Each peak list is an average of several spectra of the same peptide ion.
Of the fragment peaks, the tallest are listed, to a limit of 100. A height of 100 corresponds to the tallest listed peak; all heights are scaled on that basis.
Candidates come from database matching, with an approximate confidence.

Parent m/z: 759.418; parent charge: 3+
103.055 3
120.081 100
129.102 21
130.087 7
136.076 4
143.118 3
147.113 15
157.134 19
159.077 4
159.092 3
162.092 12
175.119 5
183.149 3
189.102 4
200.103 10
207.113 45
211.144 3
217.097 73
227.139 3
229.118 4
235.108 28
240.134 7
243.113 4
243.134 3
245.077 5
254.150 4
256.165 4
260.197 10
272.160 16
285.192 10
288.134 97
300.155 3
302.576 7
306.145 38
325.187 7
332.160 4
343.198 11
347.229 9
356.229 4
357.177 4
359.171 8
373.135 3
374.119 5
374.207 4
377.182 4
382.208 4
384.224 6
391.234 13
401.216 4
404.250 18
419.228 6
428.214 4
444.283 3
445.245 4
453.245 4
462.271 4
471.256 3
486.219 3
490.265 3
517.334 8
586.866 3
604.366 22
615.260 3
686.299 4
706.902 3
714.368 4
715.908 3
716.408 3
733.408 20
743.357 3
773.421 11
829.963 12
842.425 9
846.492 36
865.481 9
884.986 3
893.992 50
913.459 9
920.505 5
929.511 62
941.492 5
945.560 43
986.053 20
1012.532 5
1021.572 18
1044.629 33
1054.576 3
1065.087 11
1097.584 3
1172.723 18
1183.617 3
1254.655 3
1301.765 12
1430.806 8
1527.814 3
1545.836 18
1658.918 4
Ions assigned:
147.113 y(1) +K
260.197 y(2) +I
347.229 y(3) +S
404.250 y(4) +G
517.334 y(5) +L
604.366 y(6) +S
733.408 y(7) +E
846.492 y(8) +L
945.560 y(9) +V
1044.629 y(10) +V
1172.723 y(11) +K
586.866 y(11) 2+
1301.765 y(12) +E
1545.836 y(14) +DE
773.421 y(14) 2+
1658.918 y(15) +I
829.963 y(15) 2+
865.481 y(16) 2+ +A
893.992 y(17) 2+ +G
929.511 y(18) 2+ +A
986.053 y(19) 2+ +L
1021.572 y(20) 2+ +A
1065.087 y(21) 2+ +S
235.108 b(2) +FS
306.145 b(3) +A
419.228 b(4) +L
490.265 b(5) +A
129.102 y(1)-H2O
130.087 y(1)-NH3
1527.814 y(14)-H2O
884.986 y(17)-H2O 2+
920.505 y(18)-H2O 2+
217.097 b(2)-H2O
288.134 b(3)-H2O
401.216 b(4)-H2O
207.113 a(2)
391.234 a(4)
462.271 a(5)
159.077 int. SA
200.103 int. AGA
229.118 int. ID
243.134 int. LE
245.077 int. DE
254.150 int. SAL-H2O
256.165 int. ALA
272.160 int. SAL
300.155 int. AID
343.198 int. SALA
357.177 int. GAID
374.119 int. DEE
120.081 Imm-F
Proposed peptide: FSALAGAIDEEKVVLESLGSIK (prob. 99%)
Chemical formula: C102H170N24O34
Theoretical neutral mass: 2275.2311 Da
Order not shown by the fragments: D9-E10

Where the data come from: Origin (species): Escherichia coli. The technique used to fragment the peptides was HCD.